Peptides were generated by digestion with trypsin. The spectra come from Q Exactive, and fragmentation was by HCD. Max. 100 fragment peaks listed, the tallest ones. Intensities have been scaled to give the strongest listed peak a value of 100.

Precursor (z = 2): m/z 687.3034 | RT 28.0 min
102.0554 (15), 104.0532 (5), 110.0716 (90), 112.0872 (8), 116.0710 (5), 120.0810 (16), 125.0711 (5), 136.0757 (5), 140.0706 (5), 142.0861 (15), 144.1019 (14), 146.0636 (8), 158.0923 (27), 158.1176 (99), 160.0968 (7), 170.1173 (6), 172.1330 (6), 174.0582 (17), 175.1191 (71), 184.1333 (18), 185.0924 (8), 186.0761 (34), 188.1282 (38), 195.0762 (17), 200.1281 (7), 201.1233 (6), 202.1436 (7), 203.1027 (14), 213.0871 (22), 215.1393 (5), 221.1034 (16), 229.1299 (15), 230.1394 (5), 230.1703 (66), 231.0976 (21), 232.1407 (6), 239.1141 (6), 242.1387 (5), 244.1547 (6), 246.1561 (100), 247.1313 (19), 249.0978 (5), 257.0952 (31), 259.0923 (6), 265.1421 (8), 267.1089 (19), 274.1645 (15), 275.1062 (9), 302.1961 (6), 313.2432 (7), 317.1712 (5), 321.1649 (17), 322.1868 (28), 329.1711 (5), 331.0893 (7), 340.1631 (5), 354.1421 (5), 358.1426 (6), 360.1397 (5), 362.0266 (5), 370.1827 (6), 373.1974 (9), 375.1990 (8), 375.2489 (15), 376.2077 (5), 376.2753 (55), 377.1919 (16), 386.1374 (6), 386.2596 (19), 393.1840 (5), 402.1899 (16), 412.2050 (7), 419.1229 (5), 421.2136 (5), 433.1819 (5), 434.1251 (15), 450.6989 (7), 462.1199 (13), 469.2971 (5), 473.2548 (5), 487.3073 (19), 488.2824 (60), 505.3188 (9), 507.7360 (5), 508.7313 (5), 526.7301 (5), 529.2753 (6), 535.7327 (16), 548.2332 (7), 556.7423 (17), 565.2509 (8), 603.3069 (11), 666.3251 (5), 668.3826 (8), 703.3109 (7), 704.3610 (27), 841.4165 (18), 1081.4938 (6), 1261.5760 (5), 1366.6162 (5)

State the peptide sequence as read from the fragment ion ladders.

For the precursor at m/z 687.3034 in charge state 2+, the neutral mass is 1372.592 Da.

y ions: C-terminus first, starting mass water plus a proton (19.018):
y1 175.1191: +156.1013 = R
y2 246.1561: +71.0370 = A
y3 375.1990: +129.0429 = E
y4 488.2824: +113.0834 = L/I
y5 603.3069: +115.0245 = D
y6 704.3610: +101.0541 = T
y7 841.4165: +137.0555 = H
From the final y ion to the full peptide (MH+): 532.18 = residues not identified by this step

Starting from a proton (1.007), the b series reads from the N-terminus:
b1 174.0582: +173.0509 = M with the terminal +42.01
b2 275.1062: +101.0480 = T

Across the two ladders, b 275.1062 to the complement of y 841.4165: 258.08 = a gap consistent with E + E

From these steps alone: (ac)-MT{258.08}HTDLEAR. L is written for L/I.

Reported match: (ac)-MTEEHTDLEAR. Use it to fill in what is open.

Gap 258.08 -> EE (258.085)
Calculated mass 1372.593 Da; observed 1372.592 Da.

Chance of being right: 0.99
Fragment annotation:
ion	m/z
imm(E)	102.0554
imm(M)	104.0532
imm(H)	110.0716
imm(R-NH3)	112.0872
a1	146.0636
y1-NH3	158.0923
b1	174.0582
y1	175.1191
y2-NH3	229.1299
y2	246.1561
b2-H2O	257.0952
b2	275.1062
internal HTD	354.1421
internal TEE	360.1397
y3	375.1990
b3-H2O	386.1374
y7-H2O^2	412.2050
y7^2	421.2136
y4	488.2824
y5	603.3069
y6	704.3610
y7	841.4165
y9-H2O	1081.4938